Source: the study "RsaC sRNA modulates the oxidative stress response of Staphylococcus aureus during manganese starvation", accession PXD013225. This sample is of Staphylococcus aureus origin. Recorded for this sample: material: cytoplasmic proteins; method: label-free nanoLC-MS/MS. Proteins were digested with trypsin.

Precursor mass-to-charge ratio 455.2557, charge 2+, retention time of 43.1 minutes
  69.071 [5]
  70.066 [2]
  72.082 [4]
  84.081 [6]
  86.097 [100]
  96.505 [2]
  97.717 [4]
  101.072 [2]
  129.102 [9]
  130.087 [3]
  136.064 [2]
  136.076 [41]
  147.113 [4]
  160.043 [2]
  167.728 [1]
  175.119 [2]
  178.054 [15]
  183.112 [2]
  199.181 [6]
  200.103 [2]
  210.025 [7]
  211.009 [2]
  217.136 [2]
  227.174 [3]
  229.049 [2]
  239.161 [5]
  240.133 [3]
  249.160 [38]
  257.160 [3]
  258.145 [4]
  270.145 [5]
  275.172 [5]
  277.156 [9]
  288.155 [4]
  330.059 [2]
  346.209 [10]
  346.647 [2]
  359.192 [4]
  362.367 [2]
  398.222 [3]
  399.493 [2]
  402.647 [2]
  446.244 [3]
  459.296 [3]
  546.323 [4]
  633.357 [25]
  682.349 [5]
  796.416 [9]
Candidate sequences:
  IYSSIAQK (prob. 99%)
Modifications: none; Theoretical neutral mass: 908.4967 Da; Precursor error: +0.1 ppm; Intensity explained: 76%; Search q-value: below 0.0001; Precursor neutral mass: 908.497 Da; Residues the ladder does not order: none
Peaks accounted for:
y1 147.113
y2 275.172
y3 346.209
y4 459.296
y5 546.323
y6 633.357
y7 796.416
b2 277.156
y1-H2O 129.102
y1-NH3 130.087
y2-H2O 257.160
y2-NH3 258.145
a2 249.160
AQ internal 200.103
SSI-H2O internal 270.145
SSI internal 288.155
SSIA internal 359.192
K-NH3 immonium 84.081
L/I immonium 86.097
Q immonium 101.072
Y immonium 136.076